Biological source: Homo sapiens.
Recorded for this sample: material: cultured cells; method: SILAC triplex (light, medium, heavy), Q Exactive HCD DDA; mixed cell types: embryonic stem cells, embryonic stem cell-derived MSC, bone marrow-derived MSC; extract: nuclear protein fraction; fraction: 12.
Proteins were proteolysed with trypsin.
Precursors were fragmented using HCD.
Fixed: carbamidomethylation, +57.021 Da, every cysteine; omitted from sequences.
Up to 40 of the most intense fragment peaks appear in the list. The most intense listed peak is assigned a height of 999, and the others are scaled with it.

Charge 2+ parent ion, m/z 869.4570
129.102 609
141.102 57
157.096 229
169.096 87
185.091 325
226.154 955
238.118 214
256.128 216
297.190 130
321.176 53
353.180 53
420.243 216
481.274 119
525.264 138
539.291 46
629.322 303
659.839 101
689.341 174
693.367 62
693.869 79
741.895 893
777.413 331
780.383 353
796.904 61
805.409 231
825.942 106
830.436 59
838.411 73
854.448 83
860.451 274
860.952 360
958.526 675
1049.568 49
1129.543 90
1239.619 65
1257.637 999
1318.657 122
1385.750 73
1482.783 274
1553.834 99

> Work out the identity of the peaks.
y3 = 321.18, y4 = 420.24, y7 = 689.34, y9 = 958.53, y12 = 1257.64, y12 2+ = 629.32, y13 2+ = 693.37, y14 = 1482.78, y14 2+ = 741.90, y15 2+ = 777.41, y16 2+ = 825.94, b2 = 185.09, b3 = 256.13, b4 = 353.18, b5 = 481.27, b8 = 780.38, b10 = 1049.57, b13 = 1318.66, b13 2+ = 659.84, y1-H2O = 129.10, y12-H2O = 1239.62, b3-H2O = 238.12, a2 = 157.10, precursor-H2O 2+ = 860.45, internal PA-CO = 141.10, internal PA = 169.10, internal PK = 226.15, internal APK = 297.19, internal PKPSD = 525.26, y13 2+ M+1 = 693.87, precursor-H2O 2+ M+1 = 860.95

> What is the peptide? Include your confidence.
1. SPAPKPSDLRPGDVSSK | 0.99

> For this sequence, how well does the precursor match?
The expected m/z is 869.4601, making the error -3.6 ppm.